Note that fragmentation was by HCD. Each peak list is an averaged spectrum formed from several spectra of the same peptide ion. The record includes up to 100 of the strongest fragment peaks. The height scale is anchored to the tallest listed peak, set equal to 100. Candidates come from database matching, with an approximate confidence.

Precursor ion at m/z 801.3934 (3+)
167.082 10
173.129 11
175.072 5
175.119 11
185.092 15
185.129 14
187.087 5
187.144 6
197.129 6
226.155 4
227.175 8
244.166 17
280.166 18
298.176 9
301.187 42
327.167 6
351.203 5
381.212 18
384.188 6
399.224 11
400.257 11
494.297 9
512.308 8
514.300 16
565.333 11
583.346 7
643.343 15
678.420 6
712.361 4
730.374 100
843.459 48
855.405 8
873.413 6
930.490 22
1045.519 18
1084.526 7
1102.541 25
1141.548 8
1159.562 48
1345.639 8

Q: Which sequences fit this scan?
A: LAPSLTLGC[+57.0215]GSWGGN[+0.9840]SISENVGPK
Chance of being right: 0.99

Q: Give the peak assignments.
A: 244.166 -> y2, 301.187 -> y3, 400.257 -> y4, 514.300 -> y5, 643.343 -> y6, 730.374 -> y7, 843.459 -> y8, 930.490 -> y9, 1045.519 -> y10, 1102.541 -> y11, 1159.562 -> y12, 1345.639 -> y13, 185.129 -> b2, 583.346 -> b6, 226.155 -> y2-H2O, 712.361 -> y7-H2O, 1084.526 -> y11-H2O, 1141.548 -> y12-H2O, 351.203 -> b4-H2O, 565.333 -> b6-H2O, 678.420 -> b7-H2O, 167.082 -> int(PS-H2O), 185.092 -> int(PS), 280.166 -> int(PSL-H2O), 298.176 -> int(PSL), 399.224 -> int(PSLT), 512.308 -> int(PSLTL)

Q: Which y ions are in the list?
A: y2, y3, y4, y5, y6, y7, y8, y9, y10, y11, y12 and y13.